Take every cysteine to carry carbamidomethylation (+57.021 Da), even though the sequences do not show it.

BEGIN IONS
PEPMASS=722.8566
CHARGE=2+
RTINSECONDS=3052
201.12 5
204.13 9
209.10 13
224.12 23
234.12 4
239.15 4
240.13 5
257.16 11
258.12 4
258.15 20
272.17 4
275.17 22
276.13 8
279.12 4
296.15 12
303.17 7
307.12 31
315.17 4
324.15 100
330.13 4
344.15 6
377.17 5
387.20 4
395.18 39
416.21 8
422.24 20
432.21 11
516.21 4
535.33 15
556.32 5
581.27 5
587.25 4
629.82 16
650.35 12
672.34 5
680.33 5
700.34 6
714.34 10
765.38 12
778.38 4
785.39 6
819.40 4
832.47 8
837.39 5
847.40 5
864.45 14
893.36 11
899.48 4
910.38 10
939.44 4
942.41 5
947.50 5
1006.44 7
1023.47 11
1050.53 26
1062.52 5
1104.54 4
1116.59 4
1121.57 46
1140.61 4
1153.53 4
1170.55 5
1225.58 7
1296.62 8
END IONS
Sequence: WHAWVDDLFQK - 0.99
Bond coverage: 9 of 10; Neutral mass: 1443.699 Da; Residues the ladder does not order: Q10-K11
Fragment annotation:
275.17 y2
422.24 y3
535.33 y4
650.35 y5
765.38 y6
864.45 y7
1050.53 y8
1121.57 y9
629.82 y10 2+
324.15 b2
395.18 b3
581.27 b4
680.33 b5
910.38 b7
1023.47 b8
1170.55 b9
257.16 y2-H2O
258.15 y2-NH3
1104.54 y9-NH3
377.17 b3-H2O
296.15 a2
714.34 prec-NH3 2+
209.10 int. HA
258.12 int. AW
276.13 int. FQ
330.13 int. VDD
344.15 int. DDL
516.21 int. WVDD

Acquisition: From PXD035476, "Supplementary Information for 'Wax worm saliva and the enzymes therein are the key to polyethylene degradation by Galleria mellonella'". Material from Galleria mellonella was analysed. Conditions of this sample: material: saliva; time: larva; medium: beeswax. The sample was digested using trypsin. Measured on Q Exactive HF.